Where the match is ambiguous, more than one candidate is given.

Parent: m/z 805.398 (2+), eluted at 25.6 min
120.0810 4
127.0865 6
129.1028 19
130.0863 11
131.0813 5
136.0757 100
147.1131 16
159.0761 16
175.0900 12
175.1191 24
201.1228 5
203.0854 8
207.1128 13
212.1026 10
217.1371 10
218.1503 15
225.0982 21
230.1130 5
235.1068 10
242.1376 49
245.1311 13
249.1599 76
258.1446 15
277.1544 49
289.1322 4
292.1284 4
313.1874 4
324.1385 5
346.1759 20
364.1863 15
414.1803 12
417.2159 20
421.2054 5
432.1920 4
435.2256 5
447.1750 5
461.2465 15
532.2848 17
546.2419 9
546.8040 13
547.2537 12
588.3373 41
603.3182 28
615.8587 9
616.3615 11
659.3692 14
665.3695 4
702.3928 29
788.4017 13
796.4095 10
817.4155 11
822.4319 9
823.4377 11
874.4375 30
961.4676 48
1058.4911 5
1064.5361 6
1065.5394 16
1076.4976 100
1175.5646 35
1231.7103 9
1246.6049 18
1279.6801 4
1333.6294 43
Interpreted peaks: y1+ +R = 175.1191; y5+ = 461.2465; y6+ +A = 532.2848; y7+ +A = 603.3182; y8+ +V = 702.3928; y9+ +D = 817.4155; y10+ +G = 874.4375; y11+ +S = 961.4676; y12+ +D = 1076.4976; y13+ +V = 1175.5646; y14+ +A = 1246.6049; y15+ +S = 1333.6294; b2+ +YL = 277.1544; b3+ +S = 364.1863; b4+ +A = 435.2256; y12-H2O+ = 1058.4911; b3-H2O+ = 346.1759; b4-H2O+ = 417.2159; a2+ = 249.1599; int SA-CO = 131.0813; int SA = 159.0761; int LS = 201.1228; int AAS-H2O = 212.1026; int AAS = 230.1130; int SAV = 258.1446; imm. Y = 136.0757
Suggested sequence: YLSAVDSGDVAAGAASR, 99%
Monoisotopic mass: 1608.7744 Da
Matched intensity: 63%
Protein match: Transporter, solute:sodium symporter (SSS) family (MXAN_6190, Q1CZ52)
Precursor neutral mass: 1608.781 Da
Order taken from the database: Y1-L2, G13-S16
Another precursor seems to contribute: AMQTINQYAPATATK, 2+, precursor 804.90. Ions: y1+ = 147.1131; b2+ = 203.0854; b4+ = 432.1920; y6+ = 588.3373; y7+ = 659.3692; y8+ = 822.4319; y10+ = 1064.5361

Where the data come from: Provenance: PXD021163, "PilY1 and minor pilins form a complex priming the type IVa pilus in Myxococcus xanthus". The sample was prepared from Myxococcus xanthus DK 1622. Conditions of this sample: strain: DK1622 derivative. The peptides result from digestion with trypsin. Recorded on Q Exactive.